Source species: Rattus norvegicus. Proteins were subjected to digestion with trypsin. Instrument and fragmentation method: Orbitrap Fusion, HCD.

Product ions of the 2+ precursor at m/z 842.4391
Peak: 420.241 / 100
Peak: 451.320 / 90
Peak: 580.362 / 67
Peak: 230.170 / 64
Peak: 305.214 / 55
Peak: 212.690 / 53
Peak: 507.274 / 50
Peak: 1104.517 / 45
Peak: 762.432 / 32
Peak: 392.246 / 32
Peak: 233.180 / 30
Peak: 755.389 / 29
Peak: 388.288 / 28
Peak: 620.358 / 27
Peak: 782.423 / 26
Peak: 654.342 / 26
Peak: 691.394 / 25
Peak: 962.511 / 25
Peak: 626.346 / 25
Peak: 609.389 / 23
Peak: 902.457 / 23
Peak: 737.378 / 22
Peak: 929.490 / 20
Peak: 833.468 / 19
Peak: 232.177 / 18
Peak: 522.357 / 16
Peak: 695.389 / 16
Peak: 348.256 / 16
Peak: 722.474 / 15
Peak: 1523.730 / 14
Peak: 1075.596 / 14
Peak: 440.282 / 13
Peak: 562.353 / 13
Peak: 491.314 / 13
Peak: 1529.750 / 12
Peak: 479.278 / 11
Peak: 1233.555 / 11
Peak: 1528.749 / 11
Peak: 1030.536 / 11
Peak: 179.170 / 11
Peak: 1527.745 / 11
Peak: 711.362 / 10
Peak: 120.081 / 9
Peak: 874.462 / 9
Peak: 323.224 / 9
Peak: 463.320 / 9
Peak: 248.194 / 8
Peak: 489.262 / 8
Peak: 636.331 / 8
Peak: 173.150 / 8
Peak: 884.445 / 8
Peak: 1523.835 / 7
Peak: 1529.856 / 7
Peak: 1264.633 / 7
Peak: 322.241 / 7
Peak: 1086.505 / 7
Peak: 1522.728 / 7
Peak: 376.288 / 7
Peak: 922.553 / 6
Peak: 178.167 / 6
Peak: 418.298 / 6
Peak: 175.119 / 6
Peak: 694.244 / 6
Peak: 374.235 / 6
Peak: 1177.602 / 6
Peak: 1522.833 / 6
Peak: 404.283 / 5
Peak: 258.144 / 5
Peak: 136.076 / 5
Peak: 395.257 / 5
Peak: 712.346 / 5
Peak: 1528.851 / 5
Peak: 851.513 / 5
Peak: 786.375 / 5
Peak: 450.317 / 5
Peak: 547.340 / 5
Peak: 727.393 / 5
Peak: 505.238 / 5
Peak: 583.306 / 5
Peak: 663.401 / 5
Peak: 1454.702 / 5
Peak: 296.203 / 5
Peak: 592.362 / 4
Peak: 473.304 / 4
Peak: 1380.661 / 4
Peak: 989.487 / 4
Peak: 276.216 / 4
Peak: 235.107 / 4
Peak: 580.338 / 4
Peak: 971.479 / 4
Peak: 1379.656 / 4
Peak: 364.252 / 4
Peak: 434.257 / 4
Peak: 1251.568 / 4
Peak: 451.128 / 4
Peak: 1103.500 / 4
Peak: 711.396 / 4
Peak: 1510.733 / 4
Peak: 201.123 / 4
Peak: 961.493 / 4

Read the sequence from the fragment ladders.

The uncharged mass of the precursor at m/z 842.4391 (2+) is 1682.864 Da.

Start at 19.018 (water plus a proton) and follow the y series from the C-terminus:
y1 451.320: +432.302 = K(+304.21)
y2 580.362: +129.042 = E
y3 695.389: +115.027 = D
y4 782.423: +87.034 = S
y5 929.490: +147.067 = F
y6 1030.536: +101.046 = T
y7 1177.602: +147.066 = F
y8 1264.633: +87.031 = S
The whole peptide (MH+) lies 419.24 above the last y ion, matching D with the terminal +304.21

Here is the b series, read from the N-terminus and starting from a proton (1.007):
b1 420.241: +419.234 = D with the terminal +304.21
b2 507.274: +87.033 = S
b3 654.342: +147.068 = F
b4 755.389: +101.047 = T
b5 902.457: +147.068 = F
b6 989.487: +87.030 = S
b7 1104.517: +115.030 = D
b8 1233.555: +129.038 = E
Difference between MH+ less water and the last b ion: 432.31 = K(+304.21)

The matched sequence, (tmtpro)-DSFTFSDEK(tmtpro), has a theoretical mass of 1682.865 Da.

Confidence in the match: confident
Marked peaks: 120.081 imm F | 235.107 SF internal | 305.214 cleaved tag | 392.246 a1+ | 420.241 b1+ | 451.320 y1+ | 479.278 a2+ | 489.262 b2-H2O+ | 507.274 b2+ | 562.353 y2-H2O+ | 580.362 y2+ | 626.346 a3+ | 636.331 b3-H2O+ | 654.342 b3+ | 695.389 y3+ | 727.393 a4+ | 737.378 b4-H2O+ | 755.389 b4+ | 782.423 y4+ | 874.462 a5+ | 884.445 b5-H2O+ | 902.457 b5+ | 929.490 y5+ | 961.493 a6+ | 971.479 b6-H2O+ | 989.487 b6+ | 1030.536 y6+ | 1086.505 b7-H2O+ | 1104.517 b7+ | 1177.602 y7+ | 1233.555 b8+ | 1264.633 y8+
Likely co-fragmented peptide: (tmtpro)-SVEAAAELSAK(tmtpro) [z=2] - 491.314 b2+ | 522.357 y2+ | 609.389 y3+ | 620.358 b3+ | 691.394 b4+ | 722.474 y4+ | 762.432 b5+ | 833.468 b6+ | 851.513 y5+ | 922.553 y6+ | 962.511 b7+ | 1075.596 b8+